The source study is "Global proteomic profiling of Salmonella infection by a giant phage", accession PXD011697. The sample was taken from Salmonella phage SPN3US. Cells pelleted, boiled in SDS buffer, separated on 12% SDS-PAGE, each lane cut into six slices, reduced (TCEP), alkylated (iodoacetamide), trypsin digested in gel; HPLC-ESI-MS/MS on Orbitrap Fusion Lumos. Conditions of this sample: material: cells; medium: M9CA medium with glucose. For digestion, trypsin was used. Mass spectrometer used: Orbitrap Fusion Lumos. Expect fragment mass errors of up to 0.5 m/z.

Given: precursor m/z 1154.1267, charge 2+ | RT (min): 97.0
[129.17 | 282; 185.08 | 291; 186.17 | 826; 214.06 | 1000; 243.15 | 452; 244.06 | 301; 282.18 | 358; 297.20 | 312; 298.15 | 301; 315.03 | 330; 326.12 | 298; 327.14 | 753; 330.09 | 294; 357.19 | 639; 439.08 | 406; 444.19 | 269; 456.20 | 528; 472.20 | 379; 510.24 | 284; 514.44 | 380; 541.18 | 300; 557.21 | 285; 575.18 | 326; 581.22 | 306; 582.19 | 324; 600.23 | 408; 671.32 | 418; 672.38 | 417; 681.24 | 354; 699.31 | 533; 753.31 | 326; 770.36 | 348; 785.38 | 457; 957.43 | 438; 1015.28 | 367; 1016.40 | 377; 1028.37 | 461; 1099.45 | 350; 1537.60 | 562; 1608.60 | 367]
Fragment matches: 357.19 = y3, 472.20 = y4, 785.38 = y7, 957.43 = y9, 1028.37 = y10, 1099.45 = y11, 1537.60 = y15, 214.06 = b2, 327.14 = b3, 456.20 = b4, 600.23 = b6, 699.31 = b7, 770.36 = b8, 129.17 = y1-H2O, 243.15 = y2-NH3, 439.08 = b4-NH3, 582.19 = b6-H2O, 681.24 = b7-H2O, 753.31 = b8-NH3, 186.17 = a2, 671.32 = a7
Interpretation: NVLESGVAPEVLAAGDISIDPLK
ID confidence: secure, 99%
Close rivals: none found
Mods: none
Formula: C102H171N25O35
Calculated monoisotopic mass: 2306.2369 Da
Precursor mass error: +0.8 ppm
Matched intensity: 62%
Bond coverage: 12 of 22
Source protein: Uncharacterized protein (SPN3US_0127, G5DEM0)